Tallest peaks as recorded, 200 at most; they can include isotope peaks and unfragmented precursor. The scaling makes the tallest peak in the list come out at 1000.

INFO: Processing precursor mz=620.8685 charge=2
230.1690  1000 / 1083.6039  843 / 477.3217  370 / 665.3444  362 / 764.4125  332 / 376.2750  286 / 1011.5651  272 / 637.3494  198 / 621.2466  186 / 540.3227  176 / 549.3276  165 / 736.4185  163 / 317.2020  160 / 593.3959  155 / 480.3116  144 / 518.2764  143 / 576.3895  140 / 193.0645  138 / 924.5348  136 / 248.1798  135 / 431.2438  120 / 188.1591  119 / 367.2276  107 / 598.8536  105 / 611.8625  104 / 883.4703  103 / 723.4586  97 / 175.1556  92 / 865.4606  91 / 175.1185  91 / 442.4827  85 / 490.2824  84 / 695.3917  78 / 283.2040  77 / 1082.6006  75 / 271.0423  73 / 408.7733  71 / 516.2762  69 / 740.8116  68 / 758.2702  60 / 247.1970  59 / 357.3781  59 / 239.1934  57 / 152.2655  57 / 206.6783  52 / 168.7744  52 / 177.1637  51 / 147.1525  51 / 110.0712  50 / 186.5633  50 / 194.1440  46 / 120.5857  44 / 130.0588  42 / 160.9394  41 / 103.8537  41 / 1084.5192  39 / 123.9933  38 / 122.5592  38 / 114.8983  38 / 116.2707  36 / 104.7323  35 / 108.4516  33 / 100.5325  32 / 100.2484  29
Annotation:
m/z 376.2750: y1
m/z 477.3217: y2
m/z 576.3895: y3
m/z 723.4586: y4
m/z 924.5348: y7
m/z 317.2020: b1
m/z 431.2438: b3
m/z 518.2764: b4
m/z 665.3444: b5
m/z 764.4125: b6
m/z 865.4606: b7
m/z 490.2824: a4
m/z 637.3494: a5
m/z 736.4185: a6
m/z 611.8625: precursor-H2O²⁺
m/z 230.1690: intact tag
Best candidate: [TMT6plex]-SGGSFVTK[TMT6plex] - almost certain, 98%
Mods: a TMT 6/10/11-plex tag on the N-terminus and a TMT 6/10/11-plex tag on K8
Elemental formula: C50[13C]8H95N11[15N]2O16
Calculated monoisotopic mass: 1239.7229 Da
Matched intensity: 45%
Bonds covered: 6 of 7
Precursor neutral mass: 1239.722 Da

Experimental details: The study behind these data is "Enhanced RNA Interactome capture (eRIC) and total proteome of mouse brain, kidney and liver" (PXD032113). Sampled organism(s): Mus musculus. Ex vivo enhanced RNA interactome capture (eRIC) was used to define the RNA-bound proteomes of mouse brain, kidney and liver, comparing UV-crosslinked organ cryosections with non-crosslinked controls and with the total proteome input. Experimental condition: strain: C57BL/6J; genotype: wild type. Digestion protease: trypsin. The mass spectrometer used for acquisition was Orbitrap Fusion Lumos.